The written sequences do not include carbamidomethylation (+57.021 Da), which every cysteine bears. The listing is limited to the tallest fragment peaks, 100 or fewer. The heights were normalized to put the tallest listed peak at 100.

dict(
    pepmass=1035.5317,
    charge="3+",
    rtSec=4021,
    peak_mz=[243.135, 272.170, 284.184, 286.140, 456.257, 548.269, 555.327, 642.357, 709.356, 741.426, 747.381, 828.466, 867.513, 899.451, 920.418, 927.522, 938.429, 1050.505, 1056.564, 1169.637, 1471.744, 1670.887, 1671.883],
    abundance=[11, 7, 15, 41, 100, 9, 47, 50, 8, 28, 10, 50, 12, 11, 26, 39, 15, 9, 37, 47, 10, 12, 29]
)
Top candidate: LGDYVGMTTPLTSVAQSDVLEVSVSVPSPR
Confidence: 0.90
PTMs: none
Formula: C135H222N34O47S
Theoretical neutral mass: 3103.5747 Da
Mass error: -0.5 ppm
Matched intensity: 81%
Protein: Efflux transporter, HAE1 family, MFP subunit (MXAN_5031, Q1D2D7)
Position in protein: 179-208
Residues whose order the peaks leave open: L1-D3, Y4-V5, G6-T9, P10-V19, P27-S28, P29-R30
Peak labels:
y2 +PR	272.170
y4 +PS	456.257
y5 +V	555.327
y6 +S	642.357
y7 +V	741.426
y8 +S	828.466
y9 +V	927.522
y10 +E	1056.564
y11 +L	1169.637
b3 +LGD	286.140
b5 +YV	548.269
b9	938.429
b9-H2O	920.418
LE internal	243.135

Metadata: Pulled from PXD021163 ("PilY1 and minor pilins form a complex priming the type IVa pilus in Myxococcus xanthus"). Source organism: Myxococcus xanthus DK 1622. Recorded for this sample: strain: DK1622 derivative. Protease used: trypsin. For these measurements the instrument was Q Exactive.